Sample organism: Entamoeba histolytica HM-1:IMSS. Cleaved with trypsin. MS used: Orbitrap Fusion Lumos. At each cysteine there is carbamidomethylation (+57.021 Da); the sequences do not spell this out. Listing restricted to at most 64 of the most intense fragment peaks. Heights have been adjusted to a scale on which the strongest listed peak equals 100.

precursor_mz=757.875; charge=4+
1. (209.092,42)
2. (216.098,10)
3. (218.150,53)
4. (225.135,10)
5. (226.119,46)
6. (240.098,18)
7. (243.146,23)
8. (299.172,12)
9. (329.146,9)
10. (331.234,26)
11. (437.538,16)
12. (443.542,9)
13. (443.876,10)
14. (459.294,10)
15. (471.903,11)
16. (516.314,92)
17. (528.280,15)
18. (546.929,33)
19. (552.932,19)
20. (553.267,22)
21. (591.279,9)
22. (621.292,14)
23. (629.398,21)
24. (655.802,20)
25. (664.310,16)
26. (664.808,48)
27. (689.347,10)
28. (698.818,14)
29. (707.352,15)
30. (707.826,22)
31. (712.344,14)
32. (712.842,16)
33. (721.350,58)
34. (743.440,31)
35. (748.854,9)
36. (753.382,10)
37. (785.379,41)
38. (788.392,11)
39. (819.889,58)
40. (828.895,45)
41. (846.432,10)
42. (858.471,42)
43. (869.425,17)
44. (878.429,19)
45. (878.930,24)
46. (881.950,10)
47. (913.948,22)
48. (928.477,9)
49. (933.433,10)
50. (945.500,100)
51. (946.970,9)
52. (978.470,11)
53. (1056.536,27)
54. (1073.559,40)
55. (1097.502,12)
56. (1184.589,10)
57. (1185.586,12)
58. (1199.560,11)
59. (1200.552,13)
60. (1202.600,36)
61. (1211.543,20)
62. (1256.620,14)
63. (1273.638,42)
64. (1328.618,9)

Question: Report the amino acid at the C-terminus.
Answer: Lysine, i.e. K.

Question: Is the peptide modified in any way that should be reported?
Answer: Yes, this peptide carries oxidation on M8 and oxidation on M10.

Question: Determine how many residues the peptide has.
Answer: Peptide length = 27 residues.

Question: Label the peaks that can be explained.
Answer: 945.500 y9, 516.314 y5, 819.889 b14-H2O++, 721.350 b12++, 218.150 y2, 664.808 b11++, 226.119 b2-NH3, 828.895 b14++, 858.471 y8, 1273.638 y12, 785.379 b13++, 1073.559 y10, 1202.600 y11, 743.440 y7, 1056.536 y10-NH3, 331.234 y3, 878.930 b15++ isotope, 243.146 b2, 913.948 b16++, 553.267 b14+++ isotope, 629.398 y6, 655.802 b11-H2O++, 878.429 b15++, 552.932 b14+++, 869.425 b15-H2O++, 712.842 b12-NH3++, 528.280 y10-H2O++, 1256.620 y12-NH3, 712.344 b12-H2O++, 621.292 b10++, 1200.552 b21++, 1185.586 y11-NH3, 299.172 int(IGQ), 978.470 b17++, 216.098 int(QS), 459.294 y4, 1184.589 y11-H2O, 443.876 b11+++ isotope, 225.135 b2-H2O, 928.477 y9-NH3, 329.146 int(AEQ), 443.542 b11+++, 1328.618 b11

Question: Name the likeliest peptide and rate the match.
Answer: NKPPRPEM(ox)QM(ox)SIQSVAEQSDNIGQIAK
Match confidence: near certain
Alternatives: nothing close